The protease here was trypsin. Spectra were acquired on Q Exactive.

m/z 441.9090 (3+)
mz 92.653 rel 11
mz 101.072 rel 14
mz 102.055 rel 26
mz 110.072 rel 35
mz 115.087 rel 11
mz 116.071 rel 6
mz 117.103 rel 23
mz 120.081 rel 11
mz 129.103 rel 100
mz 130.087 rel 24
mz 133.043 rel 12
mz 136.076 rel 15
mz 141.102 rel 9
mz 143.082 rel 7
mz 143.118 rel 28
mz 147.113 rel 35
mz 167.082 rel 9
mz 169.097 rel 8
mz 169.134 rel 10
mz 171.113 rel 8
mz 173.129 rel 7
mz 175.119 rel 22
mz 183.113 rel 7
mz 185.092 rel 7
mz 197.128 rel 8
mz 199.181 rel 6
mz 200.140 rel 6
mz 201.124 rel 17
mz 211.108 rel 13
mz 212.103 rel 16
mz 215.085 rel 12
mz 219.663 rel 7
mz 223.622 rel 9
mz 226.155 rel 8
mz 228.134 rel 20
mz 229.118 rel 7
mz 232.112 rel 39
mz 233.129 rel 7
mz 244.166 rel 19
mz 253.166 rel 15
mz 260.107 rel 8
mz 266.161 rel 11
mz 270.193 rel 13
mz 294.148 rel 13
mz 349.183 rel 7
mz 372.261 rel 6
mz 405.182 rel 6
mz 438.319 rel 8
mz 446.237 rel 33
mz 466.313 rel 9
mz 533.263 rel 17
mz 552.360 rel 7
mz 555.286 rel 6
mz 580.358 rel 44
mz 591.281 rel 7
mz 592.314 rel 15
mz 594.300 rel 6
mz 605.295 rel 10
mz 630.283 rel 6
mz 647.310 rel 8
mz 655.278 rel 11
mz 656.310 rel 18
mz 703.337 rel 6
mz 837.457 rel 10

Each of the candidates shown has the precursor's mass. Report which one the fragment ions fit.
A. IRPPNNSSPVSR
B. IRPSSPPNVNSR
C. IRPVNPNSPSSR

Choose C, IRPVNPNSPSSR. b and y ions with a match: 2 for A, 2 for B and 9 for C.

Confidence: 99%
Assigned peaks:
mz,ion
580.358,b5
446.237,y4
175.119,y1
533.263,y5
253.166,b2-NH3
270.193,b2
466.313,b4
223.622,y4^2+
438.319,a4
647.310,y6
349.183,y3
552.360,a5
630.283,y6-NH3